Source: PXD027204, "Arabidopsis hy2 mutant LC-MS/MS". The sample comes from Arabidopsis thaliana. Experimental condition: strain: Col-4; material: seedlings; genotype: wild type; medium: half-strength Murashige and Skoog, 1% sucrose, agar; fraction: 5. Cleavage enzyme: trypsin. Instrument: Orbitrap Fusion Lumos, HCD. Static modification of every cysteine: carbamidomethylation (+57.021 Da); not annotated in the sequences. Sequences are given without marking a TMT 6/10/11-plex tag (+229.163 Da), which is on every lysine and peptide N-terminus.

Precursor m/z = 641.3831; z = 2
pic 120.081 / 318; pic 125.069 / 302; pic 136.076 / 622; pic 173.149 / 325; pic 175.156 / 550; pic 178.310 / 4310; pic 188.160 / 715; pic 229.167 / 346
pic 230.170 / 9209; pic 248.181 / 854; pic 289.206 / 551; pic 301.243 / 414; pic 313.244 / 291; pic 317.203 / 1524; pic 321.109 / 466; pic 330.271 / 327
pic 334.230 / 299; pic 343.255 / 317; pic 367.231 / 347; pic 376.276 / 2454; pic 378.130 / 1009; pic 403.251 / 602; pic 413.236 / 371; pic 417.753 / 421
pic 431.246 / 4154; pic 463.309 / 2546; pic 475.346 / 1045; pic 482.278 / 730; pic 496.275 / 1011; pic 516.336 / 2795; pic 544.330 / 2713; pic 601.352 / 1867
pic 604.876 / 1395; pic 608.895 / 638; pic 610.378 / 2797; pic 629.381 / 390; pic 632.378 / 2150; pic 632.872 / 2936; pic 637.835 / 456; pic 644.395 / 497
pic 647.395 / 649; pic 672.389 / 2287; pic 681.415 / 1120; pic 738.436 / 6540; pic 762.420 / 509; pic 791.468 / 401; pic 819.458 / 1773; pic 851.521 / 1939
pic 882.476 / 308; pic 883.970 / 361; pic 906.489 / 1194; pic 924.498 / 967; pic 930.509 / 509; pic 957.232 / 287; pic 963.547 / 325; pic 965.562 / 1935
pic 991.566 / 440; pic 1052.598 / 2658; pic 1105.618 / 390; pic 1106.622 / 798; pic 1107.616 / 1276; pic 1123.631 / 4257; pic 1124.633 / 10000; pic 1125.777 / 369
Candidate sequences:
1. SNIGAFSK (likely, 65%)
2. SNLGAFSK (unlikely, 35%)
The sequence fits with Ile and with Leu.
Measured neutral mass: 1280.752 Da
Interpreted peaks, taking the likeliest candidate:
ion	m/z
cleaved tag	230.170
y5	738.436
b2	431.246
precursor-NH3^2	632.872
y3	610.378
a3	516.336
b3	544.330
y2	463.309
y1	376.276
b5	672.389
precursor-H2O^2	632.378
y6	851.521
y7	965.562
b4	601.352
b6	819.458
b1	317.203
b7	906.489
y4	681.415
a2	403.251
a1	289.206
a5	644.395
y6-NH3^2	417.753
a6	791.468
b2-H2O	413.236
immonium F	120.081